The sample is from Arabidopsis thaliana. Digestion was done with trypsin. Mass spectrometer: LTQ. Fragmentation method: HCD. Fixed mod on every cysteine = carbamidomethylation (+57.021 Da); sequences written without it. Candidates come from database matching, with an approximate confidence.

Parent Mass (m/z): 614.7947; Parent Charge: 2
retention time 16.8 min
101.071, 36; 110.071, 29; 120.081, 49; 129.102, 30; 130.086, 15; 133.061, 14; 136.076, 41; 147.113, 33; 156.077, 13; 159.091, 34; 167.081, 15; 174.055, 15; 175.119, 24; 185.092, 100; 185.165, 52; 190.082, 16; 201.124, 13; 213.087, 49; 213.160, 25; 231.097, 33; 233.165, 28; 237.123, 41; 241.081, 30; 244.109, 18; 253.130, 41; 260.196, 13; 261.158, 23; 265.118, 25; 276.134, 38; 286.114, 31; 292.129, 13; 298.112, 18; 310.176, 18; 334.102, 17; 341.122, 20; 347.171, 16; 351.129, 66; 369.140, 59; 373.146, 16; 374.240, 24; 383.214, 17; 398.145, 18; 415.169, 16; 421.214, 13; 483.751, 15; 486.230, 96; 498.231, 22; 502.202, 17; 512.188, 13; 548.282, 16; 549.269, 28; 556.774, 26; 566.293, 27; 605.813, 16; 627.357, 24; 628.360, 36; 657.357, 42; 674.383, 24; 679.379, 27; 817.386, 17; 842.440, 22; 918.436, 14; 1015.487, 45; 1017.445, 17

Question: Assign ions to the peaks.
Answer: 147.11: y1 +K, 310.18: y2 +Y, 566.29: y4 +QQ, 679.38: y5 +I, 842.44: y6 +Y, 129.10: y1-H2O, 130.09: y1-NH3, 548.28: y4-H2O, 549.27: y4-NH3, 241.08: b2-H2O, 369.14: b3-H2O, 231.10: a2, 101.07: immonium Q, 136.08: immonium Y

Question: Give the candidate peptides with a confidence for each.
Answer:
  EEQYIQQYK (confident)

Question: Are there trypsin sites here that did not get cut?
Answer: No site was missed.